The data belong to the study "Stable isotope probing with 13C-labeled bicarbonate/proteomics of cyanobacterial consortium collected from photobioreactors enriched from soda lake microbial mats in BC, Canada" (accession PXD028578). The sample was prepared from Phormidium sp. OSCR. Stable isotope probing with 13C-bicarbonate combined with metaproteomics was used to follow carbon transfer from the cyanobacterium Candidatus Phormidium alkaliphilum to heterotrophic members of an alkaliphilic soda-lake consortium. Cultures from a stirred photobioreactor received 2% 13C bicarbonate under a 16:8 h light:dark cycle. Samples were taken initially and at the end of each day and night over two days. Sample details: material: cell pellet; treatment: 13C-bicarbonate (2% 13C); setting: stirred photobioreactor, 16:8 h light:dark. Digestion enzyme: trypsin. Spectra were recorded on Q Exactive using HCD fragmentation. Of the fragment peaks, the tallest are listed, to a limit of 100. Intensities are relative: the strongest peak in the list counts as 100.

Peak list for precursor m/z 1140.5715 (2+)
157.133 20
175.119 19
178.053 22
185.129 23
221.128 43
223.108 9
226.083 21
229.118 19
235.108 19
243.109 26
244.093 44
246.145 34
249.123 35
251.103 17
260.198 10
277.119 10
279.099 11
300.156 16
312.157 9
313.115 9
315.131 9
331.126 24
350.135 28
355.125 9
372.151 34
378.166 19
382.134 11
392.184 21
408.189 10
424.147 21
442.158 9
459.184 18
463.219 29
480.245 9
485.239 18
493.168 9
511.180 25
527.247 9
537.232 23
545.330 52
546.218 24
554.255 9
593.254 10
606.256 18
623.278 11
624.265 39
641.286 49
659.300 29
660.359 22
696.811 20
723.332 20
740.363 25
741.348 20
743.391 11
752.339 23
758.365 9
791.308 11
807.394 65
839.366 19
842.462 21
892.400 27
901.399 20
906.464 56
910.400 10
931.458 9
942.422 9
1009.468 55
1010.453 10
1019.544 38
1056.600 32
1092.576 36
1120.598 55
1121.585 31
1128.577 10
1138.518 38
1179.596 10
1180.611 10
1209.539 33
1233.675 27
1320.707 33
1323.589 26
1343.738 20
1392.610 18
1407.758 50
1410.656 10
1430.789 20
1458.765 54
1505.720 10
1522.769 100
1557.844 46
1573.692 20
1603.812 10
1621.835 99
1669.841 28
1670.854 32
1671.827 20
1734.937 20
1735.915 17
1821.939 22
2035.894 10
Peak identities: none
Interpretation: unidentified